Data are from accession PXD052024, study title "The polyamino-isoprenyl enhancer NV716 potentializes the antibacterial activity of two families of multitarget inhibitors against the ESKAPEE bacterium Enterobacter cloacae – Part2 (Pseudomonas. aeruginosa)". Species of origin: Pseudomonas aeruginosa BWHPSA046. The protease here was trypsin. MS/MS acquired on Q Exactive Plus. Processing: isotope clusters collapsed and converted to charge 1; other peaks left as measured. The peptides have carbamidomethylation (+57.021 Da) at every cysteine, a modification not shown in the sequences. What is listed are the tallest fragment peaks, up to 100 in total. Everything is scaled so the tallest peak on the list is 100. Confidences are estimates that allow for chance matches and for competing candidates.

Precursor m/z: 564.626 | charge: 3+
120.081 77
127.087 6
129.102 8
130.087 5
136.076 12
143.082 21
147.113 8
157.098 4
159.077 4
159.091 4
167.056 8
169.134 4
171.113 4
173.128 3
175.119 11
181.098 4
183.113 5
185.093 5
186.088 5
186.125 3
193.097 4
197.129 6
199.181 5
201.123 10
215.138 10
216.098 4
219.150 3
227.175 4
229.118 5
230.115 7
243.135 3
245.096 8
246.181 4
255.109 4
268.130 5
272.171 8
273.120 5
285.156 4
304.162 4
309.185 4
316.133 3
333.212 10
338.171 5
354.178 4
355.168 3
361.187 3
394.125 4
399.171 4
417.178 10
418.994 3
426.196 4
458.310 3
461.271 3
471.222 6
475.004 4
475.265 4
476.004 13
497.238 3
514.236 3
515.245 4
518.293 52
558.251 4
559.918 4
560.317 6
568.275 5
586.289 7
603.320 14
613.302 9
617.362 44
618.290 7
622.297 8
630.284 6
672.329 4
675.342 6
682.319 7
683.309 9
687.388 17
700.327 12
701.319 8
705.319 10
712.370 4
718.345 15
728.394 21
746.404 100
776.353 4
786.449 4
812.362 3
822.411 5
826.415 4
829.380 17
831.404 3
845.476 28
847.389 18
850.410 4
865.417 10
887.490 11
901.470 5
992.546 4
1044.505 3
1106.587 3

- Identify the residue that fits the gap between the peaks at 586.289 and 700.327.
  Taking the difference yields 114.038, in agreement with asparagine (N), residue mass 114.043.

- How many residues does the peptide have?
  Residue count: 17.

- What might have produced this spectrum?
  AASPTSANFVEVGQSVK
Confidence in the match: 99%
Also possible: none

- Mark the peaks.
  y1+ +K = 147.113, y2+ +V = 246.181, y3+ +S = 333.212, y4+ +Q = 461.271, y5+ +G = 518.293, y6+ +V = 617.362, y6++ = 309.185, y7+ +E = 746.404, y8+ +V = 845.476, y9+ +F = 992.546, y10+ +N = 1106.587, b2+ +AA = 143.082, b3+ +S = 230.115, b6+ +PTS = 515.245, b7+ +A = 586.289, b8+ +N = 700.327, b9+ +F = 847.389, y1-H2O+ = 129.102, y1-NH3+ = 130.087, y7-H2O+ = 728.394, b6-H2O+ = 497.238, b7-H2O+ = 568.275, b8-H2O+ = 682.319, b9-H2O+ = 829.380, a8+ = 672.329, internal VG = 157.098, internal AS = 159.077, internal SP = 185.093, internal AN = 186.088, internal VE-CO = 201.123, internal QS = 216.098, internal VE = 229.118, internal SAN-H2O = 255.109, internal SAN = 273.120, internal VGQ = 285.156, internal NFV = 361.187, internal PTSAN = 471.222, internal PTSANF = 618.290, imm F = 120.081

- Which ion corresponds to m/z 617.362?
  The signal at m/z 617.362 corresponds to y6+, namely the last 6 residues (VGQSVK), charge 1+.

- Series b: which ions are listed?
  b2, b3, b6, b7, b8 and b9.

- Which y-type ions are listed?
  y1, y2, y3, y4, y5, y6, y7, y8, y9 and y10.

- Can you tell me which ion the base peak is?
  The ion observed at m/z 746.404 is y7+. It represents the last 7 residues (EVGQSVK), charge 1+.